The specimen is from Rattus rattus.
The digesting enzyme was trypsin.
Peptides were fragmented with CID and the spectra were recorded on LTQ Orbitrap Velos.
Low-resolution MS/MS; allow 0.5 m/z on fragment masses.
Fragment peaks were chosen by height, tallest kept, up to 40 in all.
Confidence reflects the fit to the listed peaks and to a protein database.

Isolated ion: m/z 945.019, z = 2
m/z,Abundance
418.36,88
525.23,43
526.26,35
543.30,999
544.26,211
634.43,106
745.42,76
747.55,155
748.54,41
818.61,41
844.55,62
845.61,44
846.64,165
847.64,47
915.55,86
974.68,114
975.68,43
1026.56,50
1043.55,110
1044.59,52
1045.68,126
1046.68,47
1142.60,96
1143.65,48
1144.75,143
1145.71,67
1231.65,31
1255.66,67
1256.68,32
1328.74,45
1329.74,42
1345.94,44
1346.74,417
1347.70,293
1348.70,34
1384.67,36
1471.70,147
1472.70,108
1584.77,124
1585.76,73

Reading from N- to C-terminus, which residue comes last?
Arginine, i.e. R.

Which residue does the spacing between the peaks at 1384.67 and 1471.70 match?
The distance between the peaks is 87.03, which fits the residue mass of serine (S), 87.03.

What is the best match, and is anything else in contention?
#1 [iTRAQ8plex]-LSELVQAVSDPSSPR | 0.99

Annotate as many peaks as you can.
543.30 y5 | 1346.74 b10 | 1347.70 b10 isotope | 544.26 y5 isotope | 846.64 b5 | 747.55 b4 | 1471.70 y14 | 1144.75 b8 | 1045.68 b7 | 974.68 b6 | 1043.55 y10 | 1472.70 y14 isotope | 634.43 b3 | 1142.60 y11 | 418.36 b1 | 915.55 y9 | 745.42 y7 | 1145.71 b8 isotope | 1255.66 y12 | 844.55 y8 | 1044.59 y10 isotope | 1026.56 y10-17 | 1143.65 y11 isotope | 847.64 b5 isotope | 1046.68 b7 isotope | 1328.74 b10-18 | 845.61 y8 isotope | 975.68 b6 isotope | 748.54 b4 isotope | 818.61 a5 | 1384.67 y13 | 1256.68 y12 isotope | 1231.65 b9

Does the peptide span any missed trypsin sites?
Missed cleavages: none.

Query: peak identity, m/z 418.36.
The signal at m/z 418.36 is annotated b1: the first residue (L), charge 1+.